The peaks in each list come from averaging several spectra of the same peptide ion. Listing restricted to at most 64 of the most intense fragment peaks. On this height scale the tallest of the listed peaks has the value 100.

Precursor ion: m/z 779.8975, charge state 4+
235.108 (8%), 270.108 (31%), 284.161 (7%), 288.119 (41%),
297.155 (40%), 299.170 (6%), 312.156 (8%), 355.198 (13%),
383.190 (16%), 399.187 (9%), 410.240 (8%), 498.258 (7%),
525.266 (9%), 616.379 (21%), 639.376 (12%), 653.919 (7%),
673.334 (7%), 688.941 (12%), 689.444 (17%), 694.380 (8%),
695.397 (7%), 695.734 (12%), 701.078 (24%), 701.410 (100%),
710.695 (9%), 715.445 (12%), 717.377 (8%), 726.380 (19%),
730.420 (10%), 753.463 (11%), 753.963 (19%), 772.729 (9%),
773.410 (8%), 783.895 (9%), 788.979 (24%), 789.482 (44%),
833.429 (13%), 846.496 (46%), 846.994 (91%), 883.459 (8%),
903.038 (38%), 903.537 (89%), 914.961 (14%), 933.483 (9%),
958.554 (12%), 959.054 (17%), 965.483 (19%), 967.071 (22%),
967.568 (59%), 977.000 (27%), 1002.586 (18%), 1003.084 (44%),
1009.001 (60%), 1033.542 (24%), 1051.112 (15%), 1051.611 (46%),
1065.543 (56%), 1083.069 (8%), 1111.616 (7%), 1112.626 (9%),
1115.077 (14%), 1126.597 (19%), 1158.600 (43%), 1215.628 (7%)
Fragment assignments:
726.380,y13^2+
783.895,y14^2+
833.429,y15^2+
914.961,y16^2+
965.483,y17^2+
1009.001,y18^2+
1065.543,y19^2+
710.695,y19^3+
1115.077,y20^2+
1158.600,y21^2+
772.729,y21^3+
288.119,b3
694.380,y13-CH4SO^2+
717.377,y13-H2O^2+
933.483,y17-CH4SO^2+
977.000,y18-CH4SO^2+
1033.542,y19-CH4SO^2+
1083.069,y20-CH4SO^2+
1126.597,y21-CH4SO^2+
270.108,b3-H2O
383.190,b4-H2O
Proposed peptide: GETLADTISVISTYVDAIVM(+15.99)RHPQEGAAR (confidence 90%)
Chemical formula: C133H218N38O46S | Intensity explained: 31% | Protein: Aspartate carbamoyltransferase catalytic subunit (pyrB, P0A786) | Species: Escherichia coli

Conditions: The sample was obtained from Escherichia coli. Fragmentation mode: HCD.